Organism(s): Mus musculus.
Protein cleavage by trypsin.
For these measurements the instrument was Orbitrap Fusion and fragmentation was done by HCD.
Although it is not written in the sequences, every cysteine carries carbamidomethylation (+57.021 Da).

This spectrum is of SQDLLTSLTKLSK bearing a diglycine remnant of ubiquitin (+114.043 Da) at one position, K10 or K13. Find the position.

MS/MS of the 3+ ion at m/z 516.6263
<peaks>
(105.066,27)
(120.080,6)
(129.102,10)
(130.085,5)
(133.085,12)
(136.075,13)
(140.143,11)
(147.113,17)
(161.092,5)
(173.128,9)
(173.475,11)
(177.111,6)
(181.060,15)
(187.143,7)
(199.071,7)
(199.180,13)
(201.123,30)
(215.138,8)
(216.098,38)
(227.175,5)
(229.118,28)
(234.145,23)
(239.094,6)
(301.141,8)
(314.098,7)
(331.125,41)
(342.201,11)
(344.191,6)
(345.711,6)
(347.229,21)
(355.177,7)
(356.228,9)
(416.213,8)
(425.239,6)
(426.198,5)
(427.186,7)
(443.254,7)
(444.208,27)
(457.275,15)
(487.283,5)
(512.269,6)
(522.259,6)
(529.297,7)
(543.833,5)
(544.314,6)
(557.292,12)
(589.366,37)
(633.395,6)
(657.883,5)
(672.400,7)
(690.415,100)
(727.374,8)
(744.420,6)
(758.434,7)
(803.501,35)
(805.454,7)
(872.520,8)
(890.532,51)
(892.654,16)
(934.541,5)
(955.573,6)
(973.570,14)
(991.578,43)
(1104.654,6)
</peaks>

Evidence: y1 at 147.113, y2 at 234.145 and y3 at 347.229. Fits K10. Does not fit K13. The residue carrying it is K10: SQDLLTSLTK(gg)LSK.

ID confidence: 99%
Interpreted peaks: 129.102 (y1-H2O), 130.085 (y1-NH3), 147.113 (y1), 173.128 (int SL-CO), 187.143 (int LT-CO), 199.071 (b2-NH3), 199.180 (int LL-CO), 201.123 (int SL), 215.138 (int LT), 216.098 (b2), 227.175 (int LL), 229.118 (int DL), 234.145 (y2), 314.098 (b3-NH3), 331.125 (b3), 342.201 (int DLL), 344.191 (int TK(gg)), 345.711 (y5++), 347.229 (y3), 356.228 (int K(gg)L), 416.213 (a4), 426.198 (b4-H2O), 427.186 (b4-NH3), 444.208 (b4), 457.275 (int LTK(gg)), 487.283 (y8-H2O++), 529.297 (a5), 543.833 (y9-H2O++), 557.292 (b5), 589.366 (y4), 657.883 (y11-H2O++), 672.400 (y5-H2O), 690.415 (y5), 803.501 (y6), 872.520 (y7-H2O), 890.532 (y7), 973.570 (y8-H2O), 991.578 (y8), 1104.654 (y9)